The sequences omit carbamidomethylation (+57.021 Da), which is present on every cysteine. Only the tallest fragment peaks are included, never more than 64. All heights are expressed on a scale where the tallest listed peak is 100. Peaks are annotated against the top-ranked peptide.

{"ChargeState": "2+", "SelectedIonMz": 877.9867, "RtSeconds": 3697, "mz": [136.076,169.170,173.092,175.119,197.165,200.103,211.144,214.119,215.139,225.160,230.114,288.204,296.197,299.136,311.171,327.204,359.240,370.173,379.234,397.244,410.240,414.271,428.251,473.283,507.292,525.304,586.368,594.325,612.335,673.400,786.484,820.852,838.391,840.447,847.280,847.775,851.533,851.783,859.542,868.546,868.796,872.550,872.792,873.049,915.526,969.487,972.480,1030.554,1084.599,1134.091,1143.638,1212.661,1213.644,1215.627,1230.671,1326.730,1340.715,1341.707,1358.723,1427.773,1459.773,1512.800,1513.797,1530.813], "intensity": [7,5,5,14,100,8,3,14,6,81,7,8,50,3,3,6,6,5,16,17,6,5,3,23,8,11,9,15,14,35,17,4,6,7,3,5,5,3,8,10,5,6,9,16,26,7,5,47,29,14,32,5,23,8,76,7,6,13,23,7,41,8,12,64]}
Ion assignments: {"175.119": "y1 +R", "288.204": "y2 +I", "359.240": "y3 +A", "473.283": "y4 +N", "586.368": "y5 +I", "673.400": "y6 +S", "786.484": "y7 +L", "915.526": "y8 +E", "1030.554": "y9 +D", "1143.638": "y10 +L", "1230.671": "y11 +S", "1358.723": "y12 +Q", "1459.773": "y13 +T", "1530.813": "y14 +A", "225.160": "b2 +[+26.0157]-VV", "296.197": "b3 +A", "397.244": "b4 +T", "525.304": "b5 +Q", "612.335": "b6 +S", "840.447": "b8 +LD", "969.487": "b9 +E", "1212.661": "y11-H2O", "1213.644": "y11-NH3", "1340.715": "y12-H2O", "1341.707": "y12-NH3", "1512.800": "y14-H2O", "1513.797": "y14-NH3", "379.234": "b4-H2O", "507.292": "b5-H2O", "594.325": "b6-H2O", "197.165": "a2", "173.092": "int AT", "230.114": "int TQ", "428.251": "int LSIN"}
Peptide call: [+26.0157]-VVATQSLDELSINAIR [85%]
Calculated mass: 1753.9574 Da | Precursor error: +0.8 ppm | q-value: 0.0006 | Protein: Transketolase (tktA, P73282) | Position in protein: 2-17 | Order not fixed by the main ion series: V1-V2

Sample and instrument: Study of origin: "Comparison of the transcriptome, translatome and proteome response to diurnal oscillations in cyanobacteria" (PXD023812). The sample was taken from Synechocystis sp. PCC 6803 substr. GT-I. Sample details: strain: PCC 6803 substrain GT-I; material: cells; medium: BG-11; setting: turbidostat photobioreactor, artificial day-night light regime, 7% CO2. The digest was prepared with trypsin. Which instrument and fragmentation? Q Exactive HF and HCD.